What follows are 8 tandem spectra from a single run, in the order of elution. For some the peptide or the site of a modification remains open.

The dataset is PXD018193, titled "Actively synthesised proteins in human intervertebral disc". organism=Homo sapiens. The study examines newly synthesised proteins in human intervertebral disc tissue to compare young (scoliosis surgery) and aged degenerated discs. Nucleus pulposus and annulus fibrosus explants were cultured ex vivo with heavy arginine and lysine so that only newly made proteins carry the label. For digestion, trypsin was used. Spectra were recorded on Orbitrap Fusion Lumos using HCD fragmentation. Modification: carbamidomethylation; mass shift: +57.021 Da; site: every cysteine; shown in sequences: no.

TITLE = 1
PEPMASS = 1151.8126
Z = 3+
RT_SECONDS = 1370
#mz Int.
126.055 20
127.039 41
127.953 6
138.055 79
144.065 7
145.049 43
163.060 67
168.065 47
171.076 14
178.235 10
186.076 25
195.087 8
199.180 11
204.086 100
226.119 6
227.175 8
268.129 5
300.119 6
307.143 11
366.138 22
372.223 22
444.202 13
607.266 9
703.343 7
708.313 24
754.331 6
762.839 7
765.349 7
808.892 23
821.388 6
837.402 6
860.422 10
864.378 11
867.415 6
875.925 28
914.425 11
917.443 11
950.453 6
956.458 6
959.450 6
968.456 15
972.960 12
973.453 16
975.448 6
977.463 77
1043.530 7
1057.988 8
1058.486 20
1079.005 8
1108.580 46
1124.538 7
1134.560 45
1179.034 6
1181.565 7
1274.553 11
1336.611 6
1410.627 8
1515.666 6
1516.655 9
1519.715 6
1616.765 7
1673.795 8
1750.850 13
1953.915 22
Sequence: LLSTEGSQN[+1702.5813]ITYHCK (probable)
Elemental formula: C138H225N23O76S | Share of listed intensity explained: 47% | Order not shown by the fragments: S3-N9, C14-K15
Assignments: 204.086 -> HexNAc | 138.055 -> HexNAc fragment | 977.463 -> Y1^2+ | 168.065 -> HexNAc-2H2O | 875.925 -> Y0^2+ | 186.076 -> HexNAc-H2O | 708.313 -> y5 | 366.138 -> HexHexNAc | 1953.915 -> Y1 | 444.202 -> y3 | 1750.850 -> Y0 | 307.143 -> y2 | 199.180 -> a2 | 607.266 -> y4 | 227.175 -> b2 | 1079.005 -> Y2^2+ | 762.839 -> y13^2+ | 1043.530 -> b10 | 144.065 -> HexNAc fragment | 754.331 -> y13-NH3^2+ | 821.388 -> y6

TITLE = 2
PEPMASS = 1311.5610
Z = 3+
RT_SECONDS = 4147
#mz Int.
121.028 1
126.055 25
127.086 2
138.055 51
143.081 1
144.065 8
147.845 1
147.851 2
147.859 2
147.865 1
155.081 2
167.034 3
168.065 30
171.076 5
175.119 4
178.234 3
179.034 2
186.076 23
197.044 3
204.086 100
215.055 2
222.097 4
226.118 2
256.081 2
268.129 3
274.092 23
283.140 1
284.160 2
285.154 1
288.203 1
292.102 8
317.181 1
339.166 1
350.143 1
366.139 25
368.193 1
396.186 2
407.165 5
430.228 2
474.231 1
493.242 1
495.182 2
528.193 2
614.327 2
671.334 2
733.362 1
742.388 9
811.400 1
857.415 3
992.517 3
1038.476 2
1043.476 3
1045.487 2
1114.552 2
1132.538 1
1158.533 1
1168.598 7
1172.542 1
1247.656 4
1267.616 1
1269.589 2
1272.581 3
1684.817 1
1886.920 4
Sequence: not identified

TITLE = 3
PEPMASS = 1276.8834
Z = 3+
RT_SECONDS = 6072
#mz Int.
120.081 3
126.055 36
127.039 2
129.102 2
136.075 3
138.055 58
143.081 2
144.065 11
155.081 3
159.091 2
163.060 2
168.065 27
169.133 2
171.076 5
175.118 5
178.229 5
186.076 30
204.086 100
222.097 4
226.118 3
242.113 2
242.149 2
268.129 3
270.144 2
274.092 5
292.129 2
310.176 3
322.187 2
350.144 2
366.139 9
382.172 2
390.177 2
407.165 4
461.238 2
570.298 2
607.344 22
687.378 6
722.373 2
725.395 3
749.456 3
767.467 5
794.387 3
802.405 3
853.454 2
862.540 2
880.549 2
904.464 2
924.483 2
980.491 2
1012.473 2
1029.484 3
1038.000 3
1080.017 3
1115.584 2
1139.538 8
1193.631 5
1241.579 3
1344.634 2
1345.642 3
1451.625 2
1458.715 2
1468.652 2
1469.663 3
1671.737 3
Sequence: YFWYHN[+1751.6242]DTLLDPSLYK with an M+2 precursor (probable)
Elemental formula: C168H244N26O75 | Share of listed intensity explained: 66% | Order not shown by the fragments: Y1-L10, P12-L14, Y15-K16
Assignments: 204.086 -> HexNAc | 138.055 -> HexNAc fragment | 186.076 -> HexNAc-H2O | 168.065 -> HexNAc-2H2O | 607.344 -> y5 | 144.065 -> HexNAc fragment | 366.139 -> HexHexNAc | 1139.538 -> Y1^2+ | 274.092 -> NeuAc-H2O | 136.075 -> imm(Y) | 1038.000 -> Y0^2+ | 120.081 -> imm(F) | 310.176 -> y2 | 1469.663 -> b11 13C | 461.238 -> internal-PSLY | 722.373 -> y6 | 1468.652 -> b11 | 129.102 -> y1-H2O | 1451.625 -> b11-NH3 | 159.091 -> imm(W)

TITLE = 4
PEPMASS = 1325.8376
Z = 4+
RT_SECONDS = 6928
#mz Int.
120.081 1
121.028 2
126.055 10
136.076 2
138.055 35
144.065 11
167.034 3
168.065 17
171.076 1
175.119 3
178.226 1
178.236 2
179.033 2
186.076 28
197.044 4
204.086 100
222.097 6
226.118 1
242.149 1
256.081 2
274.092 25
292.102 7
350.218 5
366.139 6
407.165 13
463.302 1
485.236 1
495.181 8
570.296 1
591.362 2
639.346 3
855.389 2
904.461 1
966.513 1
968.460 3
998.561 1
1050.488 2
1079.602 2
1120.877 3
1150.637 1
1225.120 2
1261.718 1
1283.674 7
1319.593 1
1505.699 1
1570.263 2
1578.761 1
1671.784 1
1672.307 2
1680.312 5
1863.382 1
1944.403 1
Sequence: VIHLQFNNIASITDDTFCKANDTSYIR carrying about 2143 Da of N-glycan of unsettled composition, taking the precursor as the M+1 isotope peak (probable)
Assignments: 204.086 -> HexNAc | 138.055 -> HexNAc fragment | 186.076 -> HexNAc-H2O | 168.065 -> HexNAc-2H2O | 144.065 -> HexNAc fragment | 366.139 -> HexHexNAc | 350.218 -> b3 | 1680.312 -> Y1^2+ | 639.346 -> y5 | 175.119 -> y1 | 136.076 -> imm(Y) | 591.362 -> b5 | 1079.602 -> b9 | 966.513 -> b8 | 1150.637 -> b10 | 463.302 -> b4 | 1578.761 -> Y0^2+ | 120.081 -> imm(F) | 242.149 -> internal-LQ

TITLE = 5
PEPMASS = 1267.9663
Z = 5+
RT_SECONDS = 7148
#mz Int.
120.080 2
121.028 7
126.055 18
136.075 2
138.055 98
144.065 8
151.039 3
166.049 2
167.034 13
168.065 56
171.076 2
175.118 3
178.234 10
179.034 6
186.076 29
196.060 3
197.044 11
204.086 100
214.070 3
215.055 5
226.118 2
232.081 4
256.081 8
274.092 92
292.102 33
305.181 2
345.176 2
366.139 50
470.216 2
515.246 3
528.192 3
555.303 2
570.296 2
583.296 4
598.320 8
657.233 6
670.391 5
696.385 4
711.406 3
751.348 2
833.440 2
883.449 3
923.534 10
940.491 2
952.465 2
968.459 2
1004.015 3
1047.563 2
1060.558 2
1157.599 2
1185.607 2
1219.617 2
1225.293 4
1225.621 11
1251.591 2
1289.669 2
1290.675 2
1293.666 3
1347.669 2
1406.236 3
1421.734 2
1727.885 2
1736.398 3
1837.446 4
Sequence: GFQHLLHTLNQPNHQLQLTTGNGLFINESAK with an N-glycan of about 2864 Da, composition not settled, taking the precursor as the M+1 isotope peak (probable)
Assignments: 204.086 -> HexNAc | 138.055 -> HexNAc fragment | 168.065 -> HexNAc-2H2O | 366.139 -> HexHexNAc | 186.076 -> HexNAc-H2O | 1225.621 -> Y1^3+ 13C | 144.065 -> HexNAc fragment | 583.296 -> b5 | 1225.293 -> Y1^3+ | 696.385 -> b6 | 1837.446 -> Y1^2+ | 1004.015 -> b17^2+ | 528.192 -> Hex2HexNAc | 883.449 -> b15^2+ | 305.181 -> y3 | 1290.675 -> b11 13C | 120.080 -> imm(F) | 1289.669 -> b11 | 1157.599 -> Y0^3+ | 226.118 -> internal-QP | 1060.558 -> b18^2+ | 833.440 -> b7 | 555.303 -> a5 | 1047.563 -> b9 | 470.216 -> b4

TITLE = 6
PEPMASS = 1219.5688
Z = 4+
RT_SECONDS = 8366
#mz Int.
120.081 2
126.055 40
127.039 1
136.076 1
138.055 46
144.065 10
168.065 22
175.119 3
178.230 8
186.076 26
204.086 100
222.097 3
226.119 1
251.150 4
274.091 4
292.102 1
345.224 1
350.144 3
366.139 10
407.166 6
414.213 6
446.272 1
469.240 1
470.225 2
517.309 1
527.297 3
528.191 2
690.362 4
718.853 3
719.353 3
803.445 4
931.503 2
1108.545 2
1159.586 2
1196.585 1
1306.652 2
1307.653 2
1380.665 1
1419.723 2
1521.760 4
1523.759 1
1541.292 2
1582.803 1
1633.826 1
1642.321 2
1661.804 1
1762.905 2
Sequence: none found

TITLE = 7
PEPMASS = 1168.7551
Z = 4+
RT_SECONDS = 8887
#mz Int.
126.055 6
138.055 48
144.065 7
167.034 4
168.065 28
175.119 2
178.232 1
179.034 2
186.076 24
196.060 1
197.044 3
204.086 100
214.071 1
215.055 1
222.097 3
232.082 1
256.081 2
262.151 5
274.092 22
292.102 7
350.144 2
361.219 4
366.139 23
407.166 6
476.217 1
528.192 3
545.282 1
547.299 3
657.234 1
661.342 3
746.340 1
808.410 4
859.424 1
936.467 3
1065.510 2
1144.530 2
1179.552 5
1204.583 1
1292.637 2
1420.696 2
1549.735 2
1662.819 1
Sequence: no peptide assigned

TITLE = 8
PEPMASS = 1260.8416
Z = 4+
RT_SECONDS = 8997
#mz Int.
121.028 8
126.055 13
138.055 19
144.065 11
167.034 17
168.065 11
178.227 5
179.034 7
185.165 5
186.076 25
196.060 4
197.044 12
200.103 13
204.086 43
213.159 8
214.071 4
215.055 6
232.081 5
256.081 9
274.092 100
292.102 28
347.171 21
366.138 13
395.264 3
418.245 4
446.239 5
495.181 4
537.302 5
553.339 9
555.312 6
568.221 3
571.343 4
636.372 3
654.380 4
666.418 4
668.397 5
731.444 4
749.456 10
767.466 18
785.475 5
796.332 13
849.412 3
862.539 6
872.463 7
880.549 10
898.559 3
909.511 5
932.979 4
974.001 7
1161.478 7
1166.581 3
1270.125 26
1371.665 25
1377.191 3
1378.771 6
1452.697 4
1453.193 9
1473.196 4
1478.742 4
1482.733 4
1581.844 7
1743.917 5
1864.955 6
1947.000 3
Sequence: not identified